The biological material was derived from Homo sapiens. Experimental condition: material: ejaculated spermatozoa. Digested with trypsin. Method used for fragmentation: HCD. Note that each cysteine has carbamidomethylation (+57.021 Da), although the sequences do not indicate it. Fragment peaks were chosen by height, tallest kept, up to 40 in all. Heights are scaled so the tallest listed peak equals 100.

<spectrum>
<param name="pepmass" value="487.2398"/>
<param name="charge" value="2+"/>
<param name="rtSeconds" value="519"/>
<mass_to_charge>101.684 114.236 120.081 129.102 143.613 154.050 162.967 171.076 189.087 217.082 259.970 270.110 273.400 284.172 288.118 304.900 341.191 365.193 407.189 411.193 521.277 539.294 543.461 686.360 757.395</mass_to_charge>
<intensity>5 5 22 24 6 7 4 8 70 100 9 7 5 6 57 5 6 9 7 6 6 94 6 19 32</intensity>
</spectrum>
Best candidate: SEAFPTGHK (99%)
Modifications: none
Molecular formula: C43H64N12O14
Theoretical neutral mass: 972.4665 Da
Error: -1.5 ppm
Backbone bonds with an ion: 5 of 8
Protein: Spermatogenesis-associated protein 31E1 (SPATA31E1, Q6ZUB1)
Residues: 946-954
Organism: Homo sapiens
Precursor neutral mass: 972.465 Da
Fragment annotation: b2 = 217.082, y5 = 539.294, a2 = 189.087, b3 = 288.118, y7 = 757.395, y1-H2O = 129.102, imm F = 120.081, y6 = 686.360, b3-H2O = 270.110, y3 = 341.191, y2 = 284.172, y5-H2O = 521.277